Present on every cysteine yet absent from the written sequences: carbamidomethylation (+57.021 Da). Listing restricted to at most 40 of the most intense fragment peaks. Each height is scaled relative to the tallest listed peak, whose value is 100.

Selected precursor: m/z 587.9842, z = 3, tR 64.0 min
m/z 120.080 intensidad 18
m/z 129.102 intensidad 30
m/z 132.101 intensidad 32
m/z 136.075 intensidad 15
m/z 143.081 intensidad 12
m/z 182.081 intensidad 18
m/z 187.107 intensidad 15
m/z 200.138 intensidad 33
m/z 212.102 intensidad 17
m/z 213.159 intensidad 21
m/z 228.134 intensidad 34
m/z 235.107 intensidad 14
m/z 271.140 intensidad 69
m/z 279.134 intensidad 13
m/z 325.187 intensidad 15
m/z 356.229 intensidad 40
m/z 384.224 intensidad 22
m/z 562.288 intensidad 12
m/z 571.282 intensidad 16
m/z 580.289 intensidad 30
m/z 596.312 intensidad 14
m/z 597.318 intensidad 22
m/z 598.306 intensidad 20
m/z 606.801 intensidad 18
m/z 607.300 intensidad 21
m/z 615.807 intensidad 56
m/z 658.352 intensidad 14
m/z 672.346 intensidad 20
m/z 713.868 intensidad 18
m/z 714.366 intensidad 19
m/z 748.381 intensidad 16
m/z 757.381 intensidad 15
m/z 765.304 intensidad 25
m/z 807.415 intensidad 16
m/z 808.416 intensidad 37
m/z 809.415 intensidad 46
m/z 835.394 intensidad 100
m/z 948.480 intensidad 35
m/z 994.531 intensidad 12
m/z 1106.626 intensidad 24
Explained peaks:
132.10	y1+
213.16	y2-H2O+
571.28	b11-H2O++
580.29	b11++
606.80	b12-H2O++
607.30	b12-NH3++
615.81	b12++
672.35	b13++
713.87	b14-H2O++
714.37	b14-NH3++
757.38	b15-H2O++
807.42	b16-NH3++
First choice: VTRDGKNATTDALTSVL
Posterior probability: 90%
Modified residues: none
Formula: C73H128N22O28
Mass error: +2.2 ppm
Explained intensity: 28%
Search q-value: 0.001
Species: Homo sapiens
Order not fixed by the main ion series: V1-D11, T14-V16

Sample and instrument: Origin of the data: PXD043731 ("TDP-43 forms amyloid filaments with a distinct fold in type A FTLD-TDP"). Species: Homo sapiens. Peptides were generated by digestion with chymotrypsin. Mass spectrometer Orbitrap Eclipse, fragmentation HCD.